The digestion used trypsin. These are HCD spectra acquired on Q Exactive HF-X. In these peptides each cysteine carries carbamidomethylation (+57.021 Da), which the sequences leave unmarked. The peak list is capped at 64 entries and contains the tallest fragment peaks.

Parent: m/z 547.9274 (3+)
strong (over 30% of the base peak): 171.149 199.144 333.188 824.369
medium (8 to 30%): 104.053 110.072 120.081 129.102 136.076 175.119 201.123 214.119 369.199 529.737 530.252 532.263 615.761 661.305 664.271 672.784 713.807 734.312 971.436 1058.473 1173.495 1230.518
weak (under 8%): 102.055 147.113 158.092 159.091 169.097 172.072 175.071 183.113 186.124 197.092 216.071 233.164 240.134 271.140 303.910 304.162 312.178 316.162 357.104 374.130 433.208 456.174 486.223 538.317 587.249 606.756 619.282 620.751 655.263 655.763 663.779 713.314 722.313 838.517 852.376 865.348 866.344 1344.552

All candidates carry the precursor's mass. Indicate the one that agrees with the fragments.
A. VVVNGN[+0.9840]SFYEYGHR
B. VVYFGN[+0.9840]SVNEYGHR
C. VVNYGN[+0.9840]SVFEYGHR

Select A (VVVNGN[+0.9840]SFYEYGHR). Series b and y, matched ions: 18 for A, 7 for B and 7 for C.

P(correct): 99%
Annotation: Imm-E (102.055), Imm-H (110.072), Imm-F (120.081), Imm-Y (136.076), y1-NH3 (158.092), a2 (171.149), internal-NG (172.072), y1 (175.119), internal-VN-CO (186.124), b2 (199.144), internal-VN (214.119), internal-VNG (271.140), y2 (312.178), y3 (369.199), internal-NGN[+0.9840]S (374.130), internal-YEY (456.174), y7^2 (486.223), y8^2 (529.737), y4 (532.263), y9^2 (587.249), y10-H2O^2 (606.756), y10^2 (615.761), y5 (661.305), y11-H2O^2 (663.779), y11-NH3^2 (664.271), y11^2 (672.784), y12-H2O^2 (713.314), y12-NH3^2 (713.807), y12^2 (722.313), y6 (824.369), y7 (971.436), y8 (1058.473), y9 (1173.495), y10 (1230.518), y11 (1344.552)